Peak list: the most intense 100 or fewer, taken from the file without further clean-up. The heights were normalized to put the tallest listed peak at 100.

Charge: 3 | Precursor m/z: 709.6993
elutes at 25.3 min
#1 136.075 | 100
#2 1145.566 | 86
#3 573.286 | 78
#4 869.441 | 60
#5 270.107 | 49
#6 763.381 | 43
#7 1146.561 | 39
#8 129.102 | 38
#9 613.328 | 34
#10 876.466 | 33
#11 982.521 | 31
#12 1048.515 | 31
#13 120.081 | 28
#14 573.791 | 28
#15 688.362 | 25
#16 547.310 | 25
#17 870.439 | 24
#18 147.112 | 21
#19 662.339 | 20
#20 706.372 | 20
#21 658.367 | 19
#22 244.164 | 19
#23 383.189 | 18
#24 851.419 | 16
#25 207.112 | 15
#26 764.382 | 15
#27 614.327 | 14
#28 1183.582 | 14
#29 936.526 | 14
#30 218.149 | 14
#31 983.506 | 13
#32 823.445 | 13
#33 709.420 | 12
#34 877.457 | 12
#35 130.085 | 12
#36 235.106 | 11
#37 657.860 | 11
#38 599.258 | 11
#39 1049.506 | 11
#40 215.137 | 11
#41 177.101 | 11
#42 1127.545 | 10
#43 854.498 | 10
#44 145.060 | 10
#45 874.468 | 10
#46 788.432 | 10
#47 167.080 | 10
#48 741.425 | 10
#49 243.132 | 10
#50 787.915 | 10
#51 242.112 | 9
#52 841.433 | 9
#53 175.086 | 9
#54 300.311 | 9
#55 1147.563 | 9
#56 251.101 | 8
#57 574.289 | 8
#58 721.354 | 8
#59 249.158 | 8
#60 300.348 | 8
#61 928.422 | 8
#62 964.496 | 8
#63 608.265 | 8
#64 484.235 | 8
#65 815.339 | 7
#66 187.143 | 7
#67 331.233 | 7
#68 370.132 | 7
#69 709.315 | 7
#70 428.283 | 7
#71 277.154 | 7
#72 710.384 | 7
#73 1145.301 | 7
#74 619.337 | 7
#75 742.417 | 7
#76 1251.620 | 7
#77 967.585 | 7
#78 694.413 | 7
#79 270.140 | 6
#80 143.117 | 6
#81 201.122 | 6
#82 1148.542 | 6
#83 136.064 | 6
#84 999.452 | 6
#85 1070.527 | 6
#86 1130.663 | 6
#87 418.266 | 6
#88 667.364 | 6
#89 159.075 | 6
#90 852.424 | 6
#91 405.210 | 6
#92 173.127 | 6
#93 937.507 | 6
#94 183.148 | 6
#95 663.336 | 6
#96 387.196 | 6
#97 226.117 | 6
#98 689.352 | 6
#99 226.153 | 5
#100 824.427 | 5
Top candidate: KFETLSYLPD[Carbamidomethyl]LTDSELAK (fairly confident)
Formula: C96H151N21O33; Precursor error: -1.1 ppm; Share of listed intensity explained: 66%; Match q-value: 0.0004; Neutral mass: 2126.076 Da
Fragment matches: y1 at 147.112; y2 at 218.149; y3 at 331.233; y5 at 547.310; y6 at 662.339; y7 at 763.381; y8 at 876.466; y9 at 1048.515; y10 at 1145.566; y10^2 at 573.286; b3 at 405.210; b5 at 619.337; b6 at 706.372; b7 at 869.441; b8 at 982.521; b10 at 1251.620; y1-H2O at 129.102; y1-NH3 at 130.085; y2-NH3 at 201.122; y10-H2O at 1127.545; b3-H2O at 387.196; b6-H2O at 688.362; b6-NH3 at 689.352; b7-H2O at 851.419; b8-H2O at 964.496; int TL-CO at 187.143; int TL at 215.137; int PD[Carbamidomethyl]-CO at 242.112; int EL at 243.132; int YL-CO at 249.158; int SY at 251.101; int PD[Carbamidomethyl] at 270.107; int YL at 277.154; int LPD[Carbamidomethyl] at 383.189; int PD[Carbamidomethyl]LT at 484.235; imm F at 120.081; imm Y at 136.075; y10^2 isotope at 573.791; y10^2 2nd isotope at 574.289; y6 isotope at 663.336; y7 isotope at 764.382; b7-H2O isotope at 852.424; b7 isotope at 870.439; y10 isotope at 1146.561; y10 2nd isotope at 1147.563

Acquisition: Sampled organism(s): Arabidopsis thaliana. Experimental condition: material: anthers; time: flower stage 12-15; extract: immunoprecipitate. Protease for the digest: trypsin. Precursors were fragmented using HCD; instrument: LTQ.